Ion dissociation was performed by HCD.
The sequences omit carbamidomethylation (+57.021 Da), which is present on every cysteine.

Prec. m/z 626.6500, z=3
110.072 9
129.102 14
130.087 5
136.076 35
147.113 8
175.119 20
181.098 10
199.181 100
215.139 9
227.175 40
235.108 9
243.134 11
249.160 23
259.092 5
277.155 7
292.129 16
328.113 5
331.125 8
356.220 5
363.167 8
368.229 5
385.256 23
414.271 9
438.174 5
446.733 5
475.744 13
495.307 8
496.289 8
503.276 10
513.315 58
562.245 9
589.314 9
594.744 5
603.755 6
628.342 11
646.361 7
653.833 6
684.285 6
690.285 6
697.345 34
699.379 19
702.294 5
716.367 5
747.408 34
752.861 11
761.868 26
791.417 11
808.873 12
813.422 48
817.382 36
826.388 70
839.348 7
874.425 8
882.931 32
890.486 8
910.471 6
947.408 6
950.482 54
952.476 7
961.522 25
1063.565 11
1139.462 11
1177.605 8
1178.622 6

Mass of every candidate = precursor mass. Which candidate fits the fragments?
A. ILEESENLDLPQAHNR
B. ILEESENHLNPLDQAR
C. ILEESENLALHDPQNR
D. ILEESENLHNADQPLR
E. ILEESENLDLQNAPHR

Option D. b and y ion matches: 13 for A, 14 for B, 13 for C, 18 for D and 13 for E.

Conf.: confident, 99%
Labelled peaks:
m/z 199.181: a2
m/z 826.388: y14++
m/z 513.315: y4
m/z 950.482: y8
m/z 813.422: y7
m/z 227.175: b2
m/z 817.382: y14-H2O++
m/z 697.345: y12++
m/z 882.931: y15++
m/z 761.868: y13++
m/z 385.256: y3
m/z 175.119: y1
m/z 699.379: y6
m/z 475.744: y8++
m/z 243.134: int(LE)
m/z 752.861: y13-H2O++
m/z 1063.565: y9
m/z 628.342: y5
m/z 110.072: immonium H
m/z 215.139: int(LE-CO)
m/z 589.314: y10++
m/z 496.289: y4-NH3
m/z 1177.605: y10
m/z 331.125: int(SEN)
m/z 495.307: y4-H2O
m/z 874.425: y15-NH3++
m/z 653.833: y11++
m/z 368.229: y3-NH3
m/z 438.174: int(HNAD)
m/z 356.220: b3
m/z 259.092: int(EE)